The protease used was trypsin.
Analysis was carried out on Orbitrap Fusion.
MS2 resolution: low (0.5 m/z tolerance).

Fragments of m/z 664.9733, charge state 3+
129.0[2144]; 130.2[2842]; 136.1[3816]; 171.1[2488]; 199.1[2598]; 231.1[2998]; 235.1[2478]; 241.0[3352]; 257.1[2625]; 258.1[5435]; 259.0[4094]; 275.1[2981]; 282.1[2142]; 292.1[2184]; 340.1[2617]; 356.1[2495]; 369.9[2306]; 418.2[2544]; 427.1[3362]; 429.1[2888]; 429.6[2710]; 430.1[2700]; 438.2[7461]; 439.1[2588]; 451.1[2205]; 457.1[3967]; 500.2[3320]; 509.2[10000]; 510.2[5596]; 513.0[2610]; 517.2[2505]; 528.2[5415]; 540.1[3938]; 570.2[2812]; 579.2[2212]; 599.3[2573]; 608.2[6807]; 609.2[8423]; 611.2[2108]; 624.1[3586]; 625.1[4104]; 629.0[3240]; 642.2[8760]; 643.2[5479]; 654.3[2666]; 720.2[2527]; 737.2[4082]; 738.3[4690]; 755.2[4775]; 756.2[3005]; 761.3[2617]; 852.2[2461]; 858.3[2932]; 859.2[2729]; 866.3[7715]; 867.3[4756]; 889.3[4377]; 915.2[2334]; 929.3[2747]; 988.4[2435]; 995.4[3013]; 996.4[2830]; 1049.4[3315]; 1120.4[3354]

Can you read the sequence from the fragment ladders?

With m/z 664.9733 and charge 3+, the precursor has a neutral mass of 1991.898 Da.

y series (read from the C-terminus; start 19.018, water plus a proton):
y2 275.1: +256.1 = a gap consistent with K/Q + K/Q
y3 438.2: +163.1 = Y
y4 509.2: +71.0 = A
y5 608.2: +99.0 = V
y6 737.2: +129.0 = E
y7 866.3: +129.1 = E
y8 995.4: +129.1 = E
Intact peptide (MH+) less the final y ion: 997.5 = a gap, left open

b series, reading in from the N-terminus, initial value a proton (1.007):
b2 199.1: +198.1 = a gap, perhaps P + T, or V + V
b4 457.1: +258.0 = a gap consistent with E + E
b5 528.2: +71.1 = A
b6 642.2: +114.0 = N
b7 755.2: +113.0 = L/I

Joining the ladders at b 755.2 and y 995.4: 243.3 = a gap, perhaps D + K/Q, or E + N, or G + W, or R + S

So far the sequence reads [198.1 Da][258.0 Da]ANL[243.3 Da]EEEVAY[256.1 Da], with masses in place of the unread parts. Mass does not tell L from I, so L stands for either.

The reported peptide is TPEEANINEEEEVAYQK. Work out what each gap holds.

The gap of 198.1 is TP, calculated 198.100.
The gap of 258.0 is EE, calculated 258.085.
The gap of 243.3 is NE, calculated 243.086.
The gap of 256.1 is QK, calculated 256.154.
Whole peptide: calculated 1991.896 Da, measured 1991.898.

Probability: 0.99
Fragment ions: y1-H2O at 129.0, Imm-Y at 136.1, a2 at 171.1, b2 at 199.1, y2-H2O at 257.1, y2 at 275.1, a4 at 429.1, y3 at 438.2, b4 at 457.1, b9 2+ or a5 at 500.2, y4 at 509.2, b5 at 528.2, y5 at 608.2, b6-NH3 at 625.1, b11 2+ at 629.0, b6 at 642.2, y6-NH3 at 720.2, y6 at 737.2, b7 at 755.2, b7 13C at 756.2, b8-NH3 at 852.2, y7 at 866.3, y7 13C at 867.3, y8 at 995.4